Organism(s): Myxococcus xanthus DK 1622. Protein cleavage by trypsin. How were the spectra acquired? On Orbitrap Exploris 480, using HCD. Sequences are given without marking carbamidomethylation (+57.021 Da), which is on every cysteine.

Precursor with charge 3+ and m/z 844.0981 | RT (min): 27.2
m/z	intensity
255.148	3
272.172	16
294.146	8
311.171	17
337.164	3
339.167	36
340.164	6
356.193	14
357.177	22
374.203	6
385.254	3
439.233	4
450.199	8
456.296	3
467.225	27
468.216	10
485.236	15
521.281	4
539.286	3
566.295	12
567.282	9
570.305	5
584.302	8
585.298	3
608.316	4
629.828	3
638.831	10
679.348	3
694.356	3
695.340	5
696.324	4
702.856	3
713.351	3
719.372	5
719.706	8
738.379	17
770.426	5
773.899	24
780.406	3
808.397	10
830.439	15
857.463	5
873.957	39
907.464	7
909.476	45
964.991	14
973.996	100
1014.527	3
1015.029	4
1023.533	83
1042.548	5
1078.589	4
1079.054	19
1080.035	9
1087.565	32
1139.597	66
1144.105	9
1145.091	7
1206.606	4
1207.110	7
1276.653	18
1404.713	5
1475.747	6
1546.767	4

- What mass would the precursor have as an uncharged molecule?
  Applying (m/z − 1.00728) × 3 yields 2529.272 Da.

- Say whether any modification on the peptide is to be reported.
  No, nothing to report.

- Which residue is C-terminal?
  Arginine, symbol R.

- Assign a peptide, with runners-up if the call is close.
  ENLQVEASLAAQHPGQSWGAAIPR
Assignment confidence: confident

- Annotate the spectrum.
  {"255.148": "y2-NH3", "272.172": "y2", "337.164": "int(AQH)", "339.167": "b3-H2O", "356.193": "int(NLQ)", "357.177": "b3", "385.254": "y3", "456.296": "y4", "467.225": "b4-H2O", "468.216": "b4-NH3", "485.236": "b4", "566.295": "b5-H2O", "567.282": "b5-NH3", "570.305": "y11++", "584.302": "b5", "629.828": "y12-H2O++", "638.831": "y12++", "694.356": "y13-NH3++", "695.340": "b6-H2O", "696.324": "b6-NH3", "702.856": "y13++", "713.351": "b6", "738.379": "y14++", "770.426": "y7", "773.899": "y15++", "830.439": "y16++", "857.463": "y8", "873.957": "y17++", "909.476": "y18++", "964.991": "y19-H2O++", "973.996": "y19++", "1014.527": "y20-H2O++", "1015.029": "y20-NH3++", "1023.533": "y20++", "1042.548": "y10", "1079.054": "y21-NH3++", "1087.565": "y21++", "1139.597": "y11", "1144.105": "y22++", "1276.653": "y12", "1404.713": "y13", "1475.747": "y14"}

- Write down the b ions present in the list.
  b3, b4, b5 and b6.

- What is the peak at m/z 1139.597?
  The ion at m/z 1139.597 is y11, corresponding to the last 11 residues (PGQSWGAAIPR), charge 1+.